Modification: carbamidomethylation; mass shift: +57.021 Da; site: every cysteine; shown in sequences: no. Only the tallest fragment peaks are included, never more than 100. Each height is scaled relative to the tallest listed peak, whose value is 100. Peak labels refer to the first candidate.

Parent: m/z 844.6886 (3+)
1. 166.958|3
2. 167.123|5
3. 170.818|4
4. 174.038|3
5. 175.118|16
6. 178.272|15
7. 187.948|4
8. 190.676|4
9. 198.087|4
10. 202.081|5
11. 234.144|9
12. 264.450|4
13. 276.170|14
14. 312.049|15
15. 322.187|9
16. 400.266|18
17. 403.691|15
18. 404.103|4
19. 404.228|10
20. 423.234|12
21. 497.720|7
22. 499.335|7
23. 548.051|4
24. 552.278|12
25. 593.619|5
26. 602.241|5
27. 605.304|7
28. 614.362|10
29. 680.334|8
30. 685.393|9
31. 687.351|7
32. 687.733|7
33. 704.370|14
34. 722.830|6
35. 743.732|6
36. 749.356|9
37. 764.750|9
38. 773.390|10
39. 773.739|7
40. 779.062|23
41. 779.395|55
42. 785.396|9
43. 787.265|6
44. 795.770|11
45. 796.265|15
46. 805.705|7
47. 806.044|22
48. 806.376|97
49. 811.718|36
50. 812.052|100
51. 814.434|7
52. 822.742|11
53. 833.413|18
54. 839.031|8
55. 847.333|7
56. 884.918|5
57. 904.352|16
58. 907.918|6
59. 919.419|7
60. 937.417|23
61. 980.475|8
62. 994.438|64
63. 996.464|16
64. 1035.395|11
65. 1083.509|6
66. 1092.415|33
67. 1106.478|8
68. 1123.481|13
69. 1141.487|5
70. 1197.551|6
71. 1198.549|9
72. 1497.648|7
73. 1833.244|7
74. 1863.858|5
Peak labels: 175.118 y1; 202.081 int SN; 276.170 b2; 322.187 y2; 403.691 y7-H3PO4++; 404.228 b3; 423.234 y3; 497.720 y9-H3PO4++; 552.278 y4; 605.304 b5; 680.334 y5; 687.351 b6-NH3; 704.370 b6; 806.376 y7-H3PO4; 833.413 b7; 847.333 y6; 904.352 y7; 937.417 y8-H3PO4; 994.438 y9-H3PO4; 1035.395 y8; 1083.509 b9; 1092.415 y9; 1123.481 y10-H3PO4; 1197.551 b10; 1198.549 b10 13C; 1497.648 b13
Top candidate: FKQSNVEYSNNEGMGS[+79.9663]QETFR
Conf.: almost certain
PTMs: phosphorylation on S16 | Precursor error: +0.6 ppm | Bond coverage: 16 of 20 | Precursor neutral mass: 2531.044 Da | Order not fixed by the main ion series: F1-K2, S4-N5, Y8-S9, N11-E12

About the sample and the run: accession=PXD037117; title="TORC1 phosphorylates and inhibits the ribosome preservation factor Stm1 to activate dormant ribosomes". Organisms in this study: Saccharomyces cerevisiae and Homo sapiens. Recorded for this sample: extract: phosphopeptides (Fe(III)-IMAC enrichment). Recorded on Orbitrap Fusion Lumos.